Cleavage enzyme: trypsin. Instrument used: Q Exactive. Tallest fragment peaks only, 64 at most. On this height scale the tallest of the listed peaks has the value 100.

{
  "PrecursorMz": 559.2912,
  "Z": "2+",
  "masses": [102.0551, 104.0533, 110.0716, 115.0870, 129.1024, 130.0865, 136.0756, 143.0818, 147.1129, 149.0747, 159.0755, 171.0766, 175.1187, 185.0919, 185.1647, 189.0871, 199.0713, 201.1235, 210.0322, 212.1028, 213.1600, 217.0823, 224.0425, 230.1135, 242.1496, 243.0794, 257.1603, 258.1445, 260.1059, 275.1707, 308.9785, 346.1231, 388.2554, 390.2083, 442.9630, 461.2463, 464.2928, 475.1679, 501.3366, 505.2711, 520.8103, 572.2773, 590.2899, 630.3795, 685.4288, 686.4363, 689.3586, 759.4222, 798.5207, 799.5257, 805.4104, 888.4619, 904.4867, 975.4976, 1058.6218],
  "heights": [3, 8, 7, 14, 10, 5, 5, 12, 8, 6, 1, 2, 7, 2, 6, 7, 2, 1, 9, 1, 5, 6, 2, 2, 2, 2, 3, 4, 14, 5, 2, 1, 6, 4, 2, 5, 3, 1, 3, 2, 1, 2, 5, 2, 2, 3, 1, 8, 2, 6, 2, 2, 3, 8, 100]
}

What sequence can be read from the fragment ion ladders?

The precursor has m/z 559.2912 and charge 2+, which gives a neutral mass of 1116.568 Da.

y series, C-terminal end first, starting from the mass of water plus a proton (19.018):
y1 147.1129: +128.0951 = K
y2 275.1707: +128.0578 = Q
y3 388.2554: +113.0847 = L/I
y4 501.3366: +113.0812 = L/I
y5 630.3795: +129.0429 = E
y6 759.4222: +129.0427 = E
y7 888.4619: +129.0397 = E
y8 975.4976: +87.0357 = S
Subtracting the last y ion from MH+: 142.08 = a mass that would fit A + A

Starting from a proton (1.007), the b series reads from the N-terminus:
b2 143.0818: +142.0745 = a mass that would fit A + A
b3 230.1135: +87.0317 = S

The steps fix [142.0745]SEEELLQK, where a mass stands for residues that they leave open. Mass does not tell L from I, so L stands for either.

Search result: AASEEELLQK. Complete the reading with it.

142.0745 Da is AA, whose residues add up to 142.074.
The peptide's calculated mass is 1116.566 Da.

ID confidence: very high
Identified fragments: 115.0870 is a2; 143.0818 is b2; 129.1024 is y1-H2O; 975.4976 is y8; 147.1129 is y1; 759.4222 is y6; 388.2554 is y3; 130.0865 is y1-NH3; 275.1707 is y2; 258.1445 is y2-NH3; 257.1603 is y2-H2O; 102.0551 is imm(E); 501.3366 is y4; 630.3795 is y5; 230.1135 is b3; 888.4619 is y7; 212.1028 is b3-H2O; 475.1679 is SEEE internal; 346.1231 is SEE internal